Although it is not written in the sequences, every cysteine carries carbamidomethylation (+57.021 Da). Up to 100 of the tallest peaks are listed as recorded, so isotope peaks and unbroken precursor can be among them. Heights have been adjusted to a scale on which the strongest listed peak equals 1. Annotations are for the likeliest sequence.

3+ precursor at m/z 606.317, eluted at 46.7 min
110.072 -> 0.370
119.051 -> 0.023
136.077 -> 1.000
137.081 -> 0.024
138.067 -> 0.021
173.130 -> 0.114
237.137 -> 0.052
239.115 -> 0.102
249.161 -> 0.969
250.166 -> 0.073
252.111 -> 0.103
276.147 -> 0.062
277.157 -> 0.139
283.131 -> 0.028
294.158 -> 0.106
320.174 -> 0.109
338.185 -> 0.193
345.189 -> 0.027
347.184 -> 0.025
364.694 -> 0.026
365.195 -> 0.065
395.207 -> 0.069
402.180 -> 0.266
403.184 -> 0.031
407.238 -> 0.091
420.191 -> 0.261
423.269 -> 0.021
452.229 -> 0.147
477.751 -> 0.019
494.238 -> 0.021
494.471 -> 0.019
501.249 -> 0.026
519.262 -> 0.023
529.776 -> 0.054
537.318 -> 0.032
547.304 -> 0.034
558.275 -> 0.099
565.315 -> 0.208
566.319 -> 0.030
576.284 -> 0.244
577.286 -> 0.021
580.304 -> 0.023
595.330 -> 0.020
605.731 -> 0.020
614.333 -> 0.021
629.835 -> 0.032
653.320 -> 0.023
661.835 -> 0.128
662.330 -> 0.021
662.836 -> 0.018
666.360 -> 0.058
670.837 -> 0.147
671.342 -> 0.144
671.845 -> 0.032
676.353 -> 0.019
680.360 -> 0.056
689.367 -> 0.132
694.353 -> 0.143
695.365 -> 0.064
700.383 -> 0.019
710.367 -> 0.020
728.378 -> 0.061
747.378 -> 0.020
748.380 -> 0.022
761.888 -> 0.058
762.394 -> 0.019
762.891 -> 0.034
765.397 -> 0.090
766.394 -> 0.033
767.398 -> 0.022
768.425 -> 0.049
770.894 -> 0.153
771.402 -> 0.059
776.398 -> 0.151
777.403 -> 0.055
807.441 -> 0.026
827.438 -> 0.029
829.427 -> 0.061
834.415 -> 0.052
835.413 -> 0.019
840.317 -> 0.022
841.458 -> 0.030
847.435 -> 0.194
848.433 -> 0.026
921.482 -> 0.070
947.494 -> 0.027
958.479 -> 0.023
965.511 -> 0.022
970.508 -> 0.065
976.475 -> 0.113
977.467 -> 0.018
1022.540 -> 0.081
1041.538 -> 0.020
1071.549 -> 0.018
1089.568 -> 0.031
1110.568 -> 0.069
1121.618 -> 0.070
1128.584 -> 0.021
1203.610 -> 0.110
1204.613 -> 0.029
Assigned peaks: 283.131 [y_2], 420.191 [y_3], 519.262 [y_4], 576.284 [y_5], 689.367 [y_6], 345.189 [y_6++], 776.398 [y_7], 847.435 [y_8], 976.475 [y_9], 1089.568 [y_10], 1203.610 [y_11], 670.837 [y_12++], 770.894 [y_14++], 827.438 [y_15++], 277.157 [b_2], 614.333 [b_5], 728.378 [b_6], 364.694 [b_6++], 841.458 [b_7], 970.508 [b_8], 1041.538 [b_9], 1128.584 [b_10], 402.180 [y_3-H2O], 501.249 [y_4-H2O], 558.275 [y_5-H2O], 829.427 [y_8-H2O], 958.479 [y_9-H2O], 1071.549 [y_10-H2O], 661.835 [y_12-H2O++], 761.888 [y_14-H2O++], 710.367 [b_6-H2O], 1110.568 [b_10-H2O], 249.161 [a_2], 700.383 [a_6], 237.137 [int(VH)], 239.115 [int(HT)], 252.111 [int(HN)], 294.158 [int(GVH)], 320.174 [int(SIH-H2O)], 338.185 [int(SIH)], 365.195 [int(IHN)], 395.207 [int(GVHT)], 452.229 [int(SIHN)], 494.238 [int(HNLE)], 110.072 [immonium H], 136.077 [immonium Y], 137.081 [immonium Y isotope], 250.166 [a_2 isotope], 403.184 [y_3-H2O isotope], 577.286 [y_5 isotope], 662.330 [y_12-H2O++ isotope], 662.836 [y_12-H2O++ 2nd isotope], 671.342 [y_12++ isotope], 671.845 [y_12++ 2nd isotope], 762.394 [y_14-H2O++ isotope], 762.891 [y_14-H2O++ 2nd isotope], 771.402 [y_14++ isotope], 777.403 [y_7 isotope], 848.433 [y_8 isotope], 1204.613 [y_11 isotope]
Likeliest peptide: YISIHNLEASLGVHTY (confidence 0.99)
PTMs: none; Chemical formula: C83H125N21O25; Monoisotopic mass: 1815.9155 Da; Matched intensity: 78%; Protein match: Cathepsin K (CTSK, P43235); Protein positions: 56-71; Protein's organism: Homo sapiens; Residues whose order the peaks leave open: S3-I4, T15-Y16

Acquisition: The sample comes from Homo sapiens. Fragmentation type: HCD.